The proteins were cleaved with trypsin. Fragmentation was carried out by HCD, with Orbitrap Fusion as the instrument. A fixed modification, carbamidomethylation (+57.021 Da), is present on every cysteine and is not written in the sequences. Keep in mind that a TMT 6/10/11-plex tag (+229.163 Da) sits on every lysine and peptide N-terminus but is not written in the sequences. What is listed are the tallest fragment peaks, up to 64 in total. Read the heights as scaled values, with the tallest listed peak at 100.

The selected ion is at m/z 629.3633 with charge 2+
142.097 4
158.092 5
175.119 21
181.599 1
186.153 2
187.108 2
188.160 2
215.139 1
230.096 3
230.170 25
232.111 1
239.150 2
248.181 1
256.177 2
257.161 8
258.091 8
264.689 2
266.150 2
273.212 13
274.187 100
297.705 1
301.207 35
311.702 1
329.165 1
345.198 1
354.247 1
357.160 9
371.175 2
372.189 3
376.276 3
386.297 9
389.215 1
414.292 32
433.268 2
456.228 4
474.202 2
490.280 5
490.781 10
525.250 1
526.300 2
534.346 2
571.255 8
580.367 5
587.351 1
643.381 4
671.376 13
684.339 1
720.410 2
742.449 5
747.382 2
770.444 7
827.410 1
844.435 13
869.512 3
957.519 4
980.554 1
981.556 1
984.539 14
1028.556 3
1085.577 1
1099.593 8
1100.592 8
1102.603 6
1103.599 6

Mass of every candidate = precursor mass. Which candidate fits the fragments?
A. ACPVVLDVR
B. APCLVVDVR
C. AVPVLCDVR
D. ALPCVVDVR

D
Matched b and y ions per candidate: 7 for A, 10 for B, 7 for C and 13 for D.

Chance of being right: 0.99
Annotation: 158.092: y1-NH3 | 175.119: y1 | 230.096: internal-PC-CO | 230.170: intact tag | 256.177: y2-H2O | 257.161: y2-NH3 | 258.091: internal-PC | 273.212: a1 | 274.187: y2 | 301.207: b1 | 357.160: internal-PCV | 371.175: internal-LPC | 372.189: y3-NH3 | 386.297: a2 | 389.215: y3 | 414.292: b2 | 456.228: internal-PCVV | 474.202: internal-CVVD | 571.255: internal-PCVVD | 587.351: y5 | 643.381: a4 | 671.376: b4 | 742.449: a5 | 747.382: y6 | 770.444: b5 | 827.410: y7-NH3 | 844.435: y7 | 869.512: b6 | 957.519: y8 | 984.539: b7